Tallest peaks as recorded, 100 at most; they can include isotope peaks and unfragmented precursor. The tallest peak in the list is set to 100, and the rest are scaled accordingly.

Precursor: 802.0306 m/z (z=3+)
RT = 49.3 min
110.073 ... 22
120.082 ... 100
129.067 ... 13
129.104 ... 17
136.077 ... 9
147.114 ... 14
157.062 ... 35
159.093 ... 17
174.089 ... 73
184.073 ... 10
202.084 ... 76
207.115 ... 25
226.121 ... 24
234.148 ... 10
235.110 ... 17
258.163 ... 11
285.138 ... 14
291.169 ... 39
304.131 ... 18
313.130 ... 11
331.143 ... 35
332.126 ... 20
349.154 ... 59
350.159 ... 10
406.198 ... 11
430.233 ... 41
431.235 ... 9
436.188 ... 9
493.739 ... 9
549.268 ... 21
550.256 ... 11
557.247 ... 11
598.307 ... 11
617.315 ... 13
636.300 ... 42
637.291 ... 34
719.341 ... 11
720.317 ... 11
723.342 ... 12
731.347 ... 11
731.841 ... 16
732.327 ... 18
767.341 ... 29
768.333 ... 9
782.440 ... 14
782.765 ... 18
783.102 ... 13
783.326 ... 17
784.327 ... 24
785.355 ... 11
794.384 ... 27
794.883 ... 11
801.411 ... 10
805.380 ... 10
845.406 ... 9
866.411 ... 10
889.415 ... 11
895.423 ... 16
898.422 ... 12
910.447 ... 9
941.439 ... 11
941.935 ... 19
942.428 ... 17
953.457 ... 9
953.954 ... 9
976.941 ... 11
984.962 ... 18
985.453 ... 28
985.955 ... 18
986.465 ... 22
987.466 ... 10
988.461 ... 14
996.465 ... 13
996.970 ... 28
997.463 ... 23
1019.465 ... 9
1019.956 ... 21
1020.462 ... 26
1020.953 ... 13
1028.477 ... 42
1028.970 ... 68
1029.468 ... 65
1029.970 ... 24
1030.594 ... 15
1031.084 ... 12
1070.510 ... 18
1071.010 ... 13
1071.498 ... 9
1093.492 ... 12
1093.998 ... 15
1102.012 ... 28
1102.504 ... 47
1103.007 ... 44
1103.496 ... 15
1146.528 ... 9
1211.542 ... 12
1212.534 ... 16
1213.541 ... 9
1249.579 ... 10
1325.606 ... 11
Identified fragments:
imm(H): 110.073
imm(F): 120.082
y1-H2O: 129.104
y1: 147.114
imm(W): 159.093
a2: 174.089
b2-H2O: 184.073
b2: 202.084
SF-CO internal: 207.115
y2: 234.148
SF internal: 235.110
FH internal: 285.138
y3: 291.169
b3-H2O: 331.143
b3-NH3: 332.126
b3: 349.154
b3 iso1: 350.159
b4: 436.188
y6: 549.268
y7: 636.300
y8-CH4SO: 719.341
y14 2+: 731.347
y16-NH3 2+: 889.415
y17 2+: 941.439
y17 2+ iso1: 941.935
y17 2+ iso2: 942.428
y18 2+: 984.962
y19-H2O 2+: 1019.465
y19-NH3 2+: 1019.956
y19-NH3 2+ iso1: 1020.462
y19 2+: 1028.477
y20-NH3 2+: 1093.492
y20-NH3 2+ iso1: 1093.998
y20 2+: 1102.012
y20 2+ iso1: 1102.504
y20 2+ iso2: 1103.007
y12: 1211.542
Candidate peptides: {"NSFSSSWFHLNTNVM(+15.99)SGSNGSK": "98%"}
Theoretical neutral mass: 2403.0550 Da
Precursor mass error: +6.2 ppm
Measured neutral mass: 2403.070 Da

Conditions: Sample source (organism): Homo sapiens. Proteolysis was carried out with trypsin. Tandem mass spectra were obtained by HCD.